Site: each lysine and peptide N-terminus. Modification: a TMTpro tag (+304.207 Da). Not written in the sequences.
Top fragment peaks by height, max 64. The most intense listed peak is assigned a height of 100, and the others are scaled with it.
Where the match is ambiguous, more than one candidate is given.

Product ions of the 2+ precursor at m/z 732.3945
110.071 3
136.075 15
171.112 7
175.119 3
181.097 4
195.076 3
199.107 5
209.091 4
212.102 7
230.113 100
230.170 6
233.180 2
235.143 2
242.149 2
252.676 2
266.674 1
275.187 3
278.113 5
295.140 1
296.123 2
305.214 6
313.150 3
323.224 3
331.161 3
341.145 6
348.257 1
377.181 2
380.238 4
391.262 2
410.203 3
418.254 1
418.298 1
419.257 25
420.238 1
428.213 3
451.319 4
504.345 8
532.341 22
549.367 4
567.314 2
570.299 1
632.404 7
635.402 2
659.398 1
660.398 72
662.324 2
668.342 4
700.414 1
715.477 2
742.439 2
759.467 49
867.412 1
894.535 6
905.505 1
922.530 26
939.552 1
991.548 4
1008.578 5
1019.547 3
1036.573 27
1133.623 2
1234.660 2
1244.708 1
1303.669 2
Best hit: NIQVYNPTPN - 99%
Modified residues: only the fixed ones
Elemental formula: C59[13C]7H103N15[15N]2O20
Calculated monoisotopic mass: 1462.7741 Da
Backbone bonds with an ion: 8 of 9
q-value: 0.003
Organism: Mus musculus
Precursor neutral mass: 1462.774 Da
Stretches of unproven order: P9-N10
Fragment ions: 136.075 is imm(Y); 171.112 is internal-PT-CO; 181.097 is internal-PT-H2O; 199.107 is internal-PT; 212.102 is y2-H2O; 230.113 is y2; 242.149 is internal-IQ; 278.113 is internal-YN; 305.214 is cleaved tag; 313.150 is y3-H2O; 331.161 is y3; 377.181 is internal-VYN; 391.262 is a1; 410.203 is y4-H2O; 419.257 is b1; 428.213 is y4; 504.345 is a2; 532.341 is b2; 632.404 is a3; 660.398 is b3; 742.439 is b4-NH3; 759.467 is b4; 894.535 is a5; 905.505 is b5-NH3; 922.530 is b5; 1008.578 is a6; 1019.547 is b6-NH3; 1036.573 is b6; 1133.623 is b7

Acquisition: The sample comes from Mus musculus. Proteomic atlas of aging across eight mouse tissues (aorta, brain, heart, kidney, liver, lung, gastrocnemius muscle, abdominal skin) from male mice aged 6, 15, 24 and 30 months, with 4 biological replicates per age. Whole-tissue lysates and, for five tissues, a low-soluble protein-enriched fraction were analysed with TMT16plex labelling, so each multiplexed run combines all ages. Conditions of this sample: strain: C57BL/6J; genotype: wild type; mixed in run: ages 6, 15, 24 and 30 months. Cleaved with trypsin. The instrument in this experiment was Orbitrap Fusion Lumos.